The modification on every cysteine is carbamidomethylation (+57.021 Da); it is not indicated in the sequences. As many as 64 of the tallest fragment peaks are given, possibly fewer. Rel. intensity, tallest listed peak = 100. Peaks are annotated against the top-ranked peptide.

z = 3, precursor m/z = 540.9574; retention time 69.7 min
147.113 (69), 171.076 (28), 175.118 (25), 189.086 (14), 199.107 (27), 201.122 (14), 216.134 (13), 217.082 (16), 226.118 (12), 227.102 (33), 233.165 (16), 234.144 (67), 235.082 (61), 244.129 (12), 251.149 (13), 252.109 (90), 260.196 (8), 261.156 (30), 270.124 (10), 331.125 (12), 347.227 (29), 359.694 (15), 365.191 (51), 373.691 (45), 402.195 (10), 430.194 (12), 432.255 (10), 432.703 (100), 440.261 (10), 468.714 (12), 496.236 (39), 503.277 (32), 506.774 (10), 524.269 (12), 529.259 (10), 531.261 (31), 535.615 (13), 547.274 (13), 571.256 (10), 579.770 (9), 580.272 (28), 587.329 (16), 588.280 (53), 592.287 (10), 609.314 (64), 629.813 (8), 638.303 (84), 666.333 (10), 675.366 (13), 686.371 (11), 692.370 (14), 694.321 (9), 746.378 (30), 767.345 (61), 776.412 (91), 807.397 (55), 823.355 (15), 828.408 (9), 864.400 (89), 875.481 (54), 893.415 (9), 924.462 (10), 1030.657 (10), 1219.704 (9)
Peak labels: 147.113 is y1 +K | 234.144 is y2 +S | 347.227 is y3 +L | 675.366 is y6 +DNV | 776.412 is y7 +T | 875.481 is y8 +V | 506.774 is y9^2+ +H | 252.109 is b2 +NH | 365.191 is b3 +I | 496.236 is b4 +M | 609.314 is b5 +L | 746.378 is b6 +H | 373.691 is b6^2+ | 531.261 is b9^2+ +VTD | 588.280 is b10^2+ +N | 216.134 is y2-H2O | 235.082 is b2-NH3 | 592.287 is b5-NH3 | 828.408 is b7-NH3 | 579.770 is b10-NH3^2+ | 189.086 is TD-CO internal | 201.122 is VT internal | 217.082 is TD internal | 251.149 is HI internal | 331.125 is TDN internal | 430.194 is VTDN internal
Assignment: NHIMLHVTDNVLSK
Confidence in the match: very strong, 99%
Other possibilities: none close
PTMs: none; Chemical formula: C70H117N21O21S; Monoisotopic mass: 1619.8454 Da; Matched intensity: 51%; Bond coverage: 12 of 13; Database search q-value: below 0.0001; From protein: Prolyl oligopeptidase (B9G79_02160, A0A1Z3N4W7); Species: Bdellovibrio bacteriovorus; Order not shown by the fragments: N1-H2

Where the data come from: Sample details: organism: Bdellovibrio bacteriovorus; material: cells; extract: whole cell extract; method: Q Exactive, HCD, 120 min gradient. Proteins were digested with trypsin. Fragmentation was done with HCD.